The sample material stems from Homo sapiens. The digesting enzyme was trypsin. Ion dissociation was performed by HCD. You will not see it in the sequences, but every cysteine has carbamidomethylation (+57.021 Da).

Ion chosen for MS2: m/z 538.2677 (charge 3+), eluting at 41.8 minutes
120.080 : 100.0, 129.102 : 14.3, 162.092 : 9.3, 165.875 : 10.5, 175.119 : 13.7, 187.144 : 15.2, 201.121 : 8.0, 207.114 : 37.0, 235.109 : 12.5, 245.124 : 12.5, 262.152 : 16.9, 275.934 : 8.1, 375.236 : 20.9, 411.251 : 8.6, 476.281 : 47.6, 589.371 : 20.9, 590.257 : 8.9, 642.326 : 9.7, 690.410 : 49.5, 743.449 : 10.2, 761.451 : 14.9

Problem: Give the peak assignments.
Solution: 120.08: Imm-F | 690.41: y(6) | 476.28: y(4) | 207.11: a(2) | 589.37: y(5) | 375.24: y(3) | 262.15: y(2) | 761.45: y(7) | 175.12: y(1) | 235.11: b(2) | 245.12: y(2)-NH3 | 743.45: y(7)-H2O

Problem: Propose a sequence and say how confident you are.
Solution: FSGSNSGNTATLTISR 0.99

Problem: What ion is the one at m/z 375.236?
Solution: Ion: y(3). m/z: 375.236. Corresponds to the last 3 residues (ISR), charge 1+.

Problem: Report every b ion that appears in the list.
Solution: b2.